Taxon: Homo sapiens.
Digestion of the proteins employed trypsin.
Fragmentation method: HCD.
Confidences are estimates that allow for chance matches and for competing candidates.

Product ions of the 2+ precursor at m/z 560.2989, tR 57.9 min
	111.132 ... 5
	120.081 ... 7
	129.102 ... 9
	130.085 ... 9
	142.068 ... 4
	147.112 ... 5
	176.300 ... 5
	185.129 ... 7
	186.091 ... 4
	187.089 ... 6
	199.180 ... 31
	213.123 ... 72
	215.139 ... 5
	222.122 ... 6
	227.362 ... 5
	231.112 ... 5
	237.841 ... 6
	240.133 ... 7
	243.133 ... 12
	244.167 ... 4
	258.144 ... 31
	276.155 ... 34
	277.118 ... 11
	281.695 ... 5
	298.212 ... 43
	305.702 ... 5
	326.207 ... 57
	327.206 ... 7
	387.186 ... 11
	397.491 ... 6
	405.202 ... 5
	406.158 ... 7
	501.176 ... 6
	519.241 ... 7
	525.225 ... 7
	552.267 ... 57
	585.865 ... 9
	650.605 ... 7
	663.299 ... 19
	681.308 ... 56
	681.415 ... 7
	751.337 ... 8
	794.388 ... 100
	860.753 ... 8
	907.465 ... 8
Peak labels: 147.112 -> y1 | 276.155 -> y2 | 405.202 -> y3 | 552.267 -> y4 | 681.308 -> y5 | 794.388 -> y6 | 907.465 -> y7 | 213.123 -> b2 | 326.207 -> b3 | 129.102 -> y1-H2O | 130.085 -> y1-NH3 | 258.144 -> y2-H2O | 387.186 -> y3-H2O | 663.299 -> y5-H2O | 185.129 -> a2 | 298.212 -> a3 | 215.139 -> internal-LE-CO | 243.133 -> internal-LE | 277.118 -> internal-EF | 406.158 -> internal-EFE | 519.241 -> internal-LEFE | 120.081 -> Imm-F
Rank 1: [Acetyl]-GLILEFEEK
P(correct): 0.99
Chemical formula: C52H82N10O17
Bond coverage: 7 of 8
From protein: RNA polymerase II elongation factor ELL3 (ELL3, Q9HB65)
Measured neutral mass: 1118.583 Da
Order taken from the database: G1-L2